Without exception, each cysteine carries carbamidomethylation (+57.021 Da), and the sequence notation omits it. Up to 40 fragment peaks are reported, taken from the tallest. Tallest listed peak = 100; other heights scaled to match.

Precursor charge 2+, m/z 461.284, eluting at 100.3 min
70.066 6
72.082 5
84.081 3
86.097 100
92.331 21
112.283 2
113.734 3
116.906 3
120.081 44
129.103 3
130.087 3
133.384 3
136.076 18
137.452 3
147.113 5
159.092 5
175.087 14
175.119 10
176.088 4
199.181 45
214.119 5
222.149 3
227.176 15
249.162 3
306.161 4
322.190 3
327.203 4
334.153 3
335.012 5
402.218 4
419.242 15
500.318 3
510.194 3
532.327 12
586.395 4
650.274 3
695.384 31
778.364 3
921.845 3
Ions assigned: y1 (175.12), y2 (322.19), y3 (419.24), y4 (532.33), y5 (695.38), b2 (227.18), y3-17 (402.22), a2 (199.18), imm P (70.07), imm L/I (86.10), imm F (120.08), imm Y (136.08)
Candidate peptides:
1. LLYLPFR (prob. 99%)
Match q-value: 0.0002 | Protein match: Prostatic acid phosphatase (Acp3, Q8CE08) | Protein positions: 152-158 | Organism: Mus musculus

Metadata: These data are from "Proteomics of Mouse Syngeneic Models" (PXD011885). organism=Mus musculus. Conditions of this sample: strain: RENCA; tumor type: renal cancer; extract: membrane-enriched fraction. The protein sample was treated with trypsin for digestion. MS/MS on Q Exactive, fragmentation by HCD.